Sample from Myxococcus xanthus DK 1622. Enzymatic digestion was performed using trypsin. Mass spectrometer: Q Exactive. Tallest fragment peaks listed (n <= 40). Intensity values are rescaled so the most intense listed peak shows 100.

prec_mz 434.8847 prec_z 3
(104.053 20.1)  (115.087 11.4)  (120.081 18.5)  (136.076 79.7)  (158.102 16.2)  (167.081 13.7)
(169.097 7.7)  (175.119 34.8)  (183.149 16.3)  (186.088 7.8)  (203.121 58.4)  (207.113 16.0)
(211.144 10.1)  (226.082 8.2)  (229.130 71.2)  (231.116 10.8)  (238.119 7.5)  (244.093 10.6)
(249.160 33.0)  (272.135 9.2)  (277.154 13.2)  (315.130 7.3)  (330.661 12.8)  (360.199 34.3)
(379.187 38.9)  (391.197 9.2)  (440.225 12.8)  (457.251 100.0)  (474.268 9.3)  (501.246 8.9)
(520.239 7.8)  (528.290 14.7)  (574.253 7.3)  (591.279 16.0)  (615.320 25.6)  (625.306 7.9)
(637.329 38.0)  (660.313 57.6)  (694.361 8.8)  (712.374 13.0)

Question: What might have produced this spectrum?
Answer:
#1 YLENAPSAPANR	almost certain

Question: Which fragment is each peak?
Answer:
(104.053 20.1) [none]  (115.087 11.4) [none]  (120.081 18.5) [none]  (136.076 79.7) [Y immonium]  (158.102 16.2) [none]  (167.081 13.7) [none]
(169.097 7.7) [AP internal]  (175.119 34.8) [y1]  (183.149 16.3) [none]  (186.088 7.8) [NA internal]  (203.121 58.4) [none]  (207.113 16.0) [none]
(211.144 10.1) [none]  (226.082 8.2) [EN-H2O internal]  (229.130 71.2) [y4^2]  (231.116 10.8) [none]  (238.119 7.5) [none]  (244.093 10.6) [EN internal]
(249.160 33.0) [a2]  (272.135 9.2) [y2-NH3]  (277.154 13.2) [b2]  (315.130 7.3) [ENA internal]  (330.661 12.8) [none]  (360.199 34.3) [y3]
(379.187 38.9) [none]  (391.197 9.2) [none]  (440.225 12.8) [y4-NH3]  (457.251 100.0) [y4]  (474.268 9.3) [none]  (501.246 8.9) [none]
(520.239 7.8) [b4]  (528.290 14.7) [y5]  (574.253 7.3) [b5-NH3]  (591.279 16.0) [b5]  (615.320 25.6) [y6]  (625.306 7.9) [none]
(637.329 38.0) [none]  (660.313 57.6) [none]  (694.361 8.8) [y7-H2O]  (712.374 13.0) [y7]